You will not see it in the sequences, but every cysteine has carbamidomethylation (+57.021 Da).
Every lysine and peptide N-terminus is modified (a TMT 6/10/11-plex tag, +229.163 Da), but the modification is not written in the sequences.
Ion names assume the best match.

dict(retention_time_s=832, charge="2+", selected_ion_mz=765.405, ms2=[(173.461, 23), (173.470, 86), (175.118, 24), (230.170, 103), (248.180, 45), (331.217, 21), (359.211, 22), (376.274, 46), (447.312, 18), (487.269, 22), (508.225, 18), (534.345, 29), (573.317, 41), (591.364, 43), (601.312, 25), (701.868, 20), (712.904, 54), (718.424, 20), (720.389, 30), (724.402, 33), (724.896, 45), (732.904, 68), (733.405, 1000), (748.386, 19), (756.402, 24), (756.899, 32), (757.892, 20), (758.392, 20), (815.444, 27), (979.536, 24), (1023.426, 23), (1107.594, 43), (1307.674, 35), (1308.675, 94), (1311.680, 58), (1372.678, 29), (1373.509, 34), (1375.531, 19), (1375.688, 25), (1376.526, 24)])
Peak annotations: 733.405: p-CH4SO++ | 230.170: whole tag | 376.274: y1 | 1107.594: y9-CH4SO | 573.317: a4 | 756.899: p-NH3++ | 720.389: a5 | 534.345: y3 | 601.312: b4 | 756.402: p-H2O++ | 979.536: y7-CH4SO | 359.211: b1 | 487.269: b3 | 331.217: a1 | 718.424: y5-CH4SO | 748.386: b5 | 447.312: y2
Likeliest peptide: EGANFTM(+15.99)SAK - highly likely, 90%
PTMs: oxidation on M7
Molecular formula: C60[13C]8H110N14[15N]2O21S
Monoisotopic mass: 1528.7961 Da
Bonds covered: 7 of 9
Protein: Rho GDP-dissociation inhibitor-like protein (CTHT_0036910, G0S7N0)
Residues: 124-133
Species: Chaetomium thermophilum
Neutral mass: 1528.795 Da
Order not fixed by the main ion series: G2-A3, T6-M7

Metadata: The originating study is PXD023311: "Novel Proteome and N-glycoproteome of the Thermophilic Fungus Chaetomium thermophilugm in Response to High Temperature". Sampled organism(s): Thermochaetoides thermophila. Protease: trypsin. The spectra come from Q Exactive Plus, and fragmentation was by HCD.